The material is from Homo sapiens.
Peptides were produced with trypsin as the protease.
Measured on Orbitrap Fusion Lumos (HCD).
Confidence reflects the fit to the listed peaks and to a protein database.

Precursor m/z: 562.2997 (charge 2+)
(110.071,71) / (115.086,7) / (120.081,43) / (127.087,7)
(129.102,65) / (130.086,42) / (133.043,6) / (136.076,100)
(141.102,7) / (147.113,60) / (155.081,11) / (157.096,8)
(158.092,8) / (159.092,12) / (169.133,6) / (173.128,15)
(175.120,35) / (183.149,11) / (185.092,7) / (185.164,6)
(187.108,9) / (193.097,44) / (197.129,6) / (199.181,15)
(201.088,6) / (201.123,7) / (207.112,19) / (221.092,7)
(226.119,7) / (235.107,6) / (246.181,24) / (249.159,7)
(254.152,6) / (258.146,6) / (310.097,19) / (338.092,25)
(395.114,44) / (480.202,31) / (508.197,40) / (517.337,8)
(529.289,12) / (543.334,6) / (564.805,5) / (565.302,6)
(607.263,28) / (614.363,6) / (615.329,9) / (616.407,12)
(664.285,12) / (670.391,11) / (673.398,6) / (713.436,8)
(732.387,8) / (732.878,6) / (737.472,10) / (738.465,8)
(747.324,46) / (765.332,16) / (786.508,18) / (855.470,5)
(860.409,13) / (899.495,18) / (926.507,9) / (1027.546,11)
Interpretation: C[Pyro-carbamidomethyl]GHGIVGTIVK (70%)
Identified fragments: 147.113 y1 +K, 246.181 y2 +V, 517.337 y5 +GTI, 616.407 y6 +V, 786.508 y8 +GI, 338.092 b3 +C[Pyro-carbamidomethyl]GH, 395.114 b4 +G, 508.197 b5 +I, 607.263 b6 +V, 664.285 b7 +G, 765.332 b8 +T, 129.102 y1-18, 130.086 y1-17, 747.324 b8-18, 860.409 b9-18, 310.097 a3, 480.202 a5, 157.096 int(VG), 258.146 int(VGT), 110.071 immonium H